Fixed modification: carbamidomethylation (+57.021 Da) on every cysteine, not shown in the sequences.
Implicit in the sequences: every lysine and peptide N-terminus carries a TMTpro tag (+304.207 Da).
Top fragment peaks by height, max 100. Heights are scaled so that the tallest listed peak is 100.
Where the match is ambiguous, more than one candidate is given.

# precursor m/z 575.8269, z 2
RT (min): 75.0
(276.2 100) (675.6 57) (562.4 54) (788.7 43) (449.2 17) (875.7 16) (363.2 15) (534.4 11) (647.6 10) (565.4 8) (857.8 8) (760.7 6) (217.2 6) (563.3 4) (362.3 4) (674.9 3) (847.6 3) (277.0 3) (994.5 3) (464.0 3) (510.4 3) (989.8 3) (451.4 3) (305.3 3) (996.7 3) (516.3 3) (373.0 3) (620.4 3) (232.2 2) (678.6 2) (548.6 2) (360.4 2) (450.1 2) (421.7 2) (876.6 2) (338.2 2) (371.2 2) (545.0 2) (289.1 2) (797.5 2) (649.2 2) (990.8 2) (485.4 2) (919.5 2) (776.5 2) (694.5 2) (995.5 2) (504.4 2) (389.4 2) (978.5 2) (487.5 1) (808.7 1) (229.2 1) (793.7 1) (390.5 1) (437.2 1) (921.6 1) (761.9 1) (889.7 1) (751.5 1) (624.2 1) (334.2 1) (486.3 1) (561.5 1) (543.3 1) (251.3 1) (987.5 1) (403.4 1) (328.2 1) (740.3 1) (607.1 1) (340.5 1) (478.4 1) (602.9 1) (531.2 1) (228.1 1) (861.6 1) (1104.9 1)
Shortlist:
1. GSIIISPC: very strong
Calculated monoisotopic mass: 1149.6388 Da
Matched intensity: 73%
Cleavages seen: 6 of 7
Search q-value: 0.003
From protein: DnaJ homolog subfamily A member 3, mitochondrial (DNAJA3, Q96EY1)
Position in protein: 282-289
Measured neutral mass: 1149.639 Da
Peptide ends: one end was not made by the enzyme
Order not shown by the fragments: P7-C8
Fragment matches: y2 at 276.2, y3 at 363.2, b1 at 362.3, b2 at 449.2, b3 at 562.4, b4 at 675.6, b5 at 788.7, b6 at 875.7, a3 at 534.4, a4 at 647.6, a5 at 760.7, a6 at 847.6, b2 iso1 at 450.1, b3 iso1 at 563.3, b6 iso1 at 876.6

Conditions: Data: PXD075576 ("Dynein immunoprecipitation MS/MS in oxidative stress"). This one is from Homo sapiens. Digest: trypsin. The fragmentation method was HCD, and the measurements were made on Orbitrap Eclipse. Fragment tolerance: 0.5 m/z.